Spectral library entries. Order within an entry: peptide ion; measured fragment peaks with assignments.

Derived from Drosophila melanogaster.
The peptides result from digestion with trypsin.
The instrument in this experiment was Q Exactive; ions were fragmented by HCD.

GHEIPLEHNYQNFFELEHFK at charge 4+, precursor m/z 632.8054
175.119 | 34
185.128 | 46
195.087 | 67 "b2"
229.118 | 20
267.108 | 20
285.133 | 18
324.130 | 94 "b3"
380.192 | 22 "int HEI"
413.238 | 23
431.239 | 43 "y3"
437.213 | 52 "b4"
439.229 | 19
457.230 | 19 "b8^2+"
510.267 | 45
514.251 | 35 "b9^2+"
550.301 | 23
560.282 | 21 "y4"
565.320 | 60
595.784 | 29 "b10^2+"
604.296 | 25
623.352 | 46
656.305 | 22
659.812 | 37 "b11^2+"
673.368 | 41 "y5"
691.317 | 20
716.834 | 39 "b12^2+"
717.334 | 42 "b12^2+ 13C"
752.392 | 93
784.400 | 25 "y6-H2O"
802.409 | 68 "y6"
851.462 | 62
882.405 | 18
894.411 | 41
949.480 | 46 "y7"
966.487 | 100
995.467 | 25
996.457 | 43
1079.574 | 71
1143.521 | 18
1150.612 | 26
Est. probability: 99%

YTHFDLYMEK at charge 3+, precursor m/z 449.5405
104.053 | 12 "M immonium"
110.071 | 31 "H immonium"
119.049 | 12
120.081 | 30 "F immonium"
129.102 | 24 "y1-H2O"
130.086 | 17 "y1-NH3"
136.076 | 100 "Y immonium"
147.113 | 21 "y1"
156.077 | 5
160.079 | 9
175.119 | 10
195.088 | 5
205.100 | 4
219.113 | 6
233.095 | 7
239.113 | 13 "int TH"
240.135 | 5
247.111 | 19 "b2-H2O"
258.144 | 19 "y2-H2O"
267.116 | 7
276.154 | 11 "y2"
285.133 | 8 "int HF"
297.055 | 8
322.187 | 15
335.146 | 4
353.156 | 12
361.026 | 6
362.026 | 9
400.161 | 9 "int HFD"
402.176 | 6 "b3"
407.195 | 17 "y3"
500.225 | 7
501.210 | 8 "int THFD"
570.259 | 11 "y4"
649.221 | 6
664.271 | 12 "b5"
665.317 | 7
766.373 | 7
777.355 | 5 "b6"
945.440 | 5 "y7"
Est. probability: 99%